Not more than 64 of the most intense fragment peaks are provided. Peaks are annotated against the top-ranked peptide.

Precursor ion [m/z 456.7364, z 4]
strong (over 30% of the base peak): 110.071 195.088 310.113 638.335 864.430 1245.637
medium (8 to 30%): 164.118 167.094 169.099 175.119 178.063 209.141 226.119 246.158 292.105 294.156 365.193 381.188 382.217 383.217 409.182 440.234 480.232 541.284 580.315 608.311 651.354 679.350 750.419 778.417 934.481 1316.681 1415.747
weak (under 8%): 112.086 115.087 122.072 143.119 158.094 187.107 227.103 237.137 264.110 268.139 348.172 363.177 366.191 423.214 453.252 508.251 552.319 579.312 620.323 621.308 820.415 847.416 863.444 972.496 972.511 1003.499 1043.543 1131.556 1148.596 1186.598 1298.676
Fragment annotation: {"110.071": "immonium H", "864.430": "y8", "195.088": "internal-GH", "310.113": "internal-DGH", "1245.637": "y11", "638.335": "y6", "440.234": "y4", "246.158": "y2", "1316.681": "y12", "175.119": "y1", "608.311": "internal-PQRPE", "167.094": "internal-GH-CO", "409.182": "b4", "541.284": "y5", "1415.747": "y13", "381.188": "a4", "209.141": "internal-HV-CO", "383.217": "y3", "365.193": "internal-GHVA", "382.217": "internal-PQR", "226.119": "internal-PQ", "294.156": "internal-GHV", "169.099": "internal-AP", "366.191": "y3-NH3", "187.107": "a2", "237.137": "internal-HV", "1131.556": "y10-NH3", "847.416": "y8-NH3", "423.214": "y4-NH3", "1298.676": "y12-H2O", "1148.596": "y10", "227.103": "internal-PE", "621.308": "y6-NH3", "1186.598": "b11", "508.251": "b5", "1003.499": "y9-NH3", "620.323": "y6-H2O", "158.094": "y1-NH3", "112.086": "immonium R-NH3"}
Interpretation: VDGHVAPQRPEPTGHAR
Match probability: 0.99
Other contenders: none
Mass error: -1.2 ppm
Matched intensity: 75%
Cleavages seen: 11 of 16
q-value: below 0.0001
Source protein: Cytochrome c oxidase subunit 1 (ctaD, Q79VD7)
Position in protein: 8-24
Precursor neutral mass: 1822.916 Da

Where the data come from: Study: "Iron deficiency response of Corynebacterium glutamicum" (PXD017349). Organism of origin: Corynebacterium glutamicum ATCC 13032. Enzymatic digestion was performed using trypsin. Analysis was carried out on TripleTOF 6600.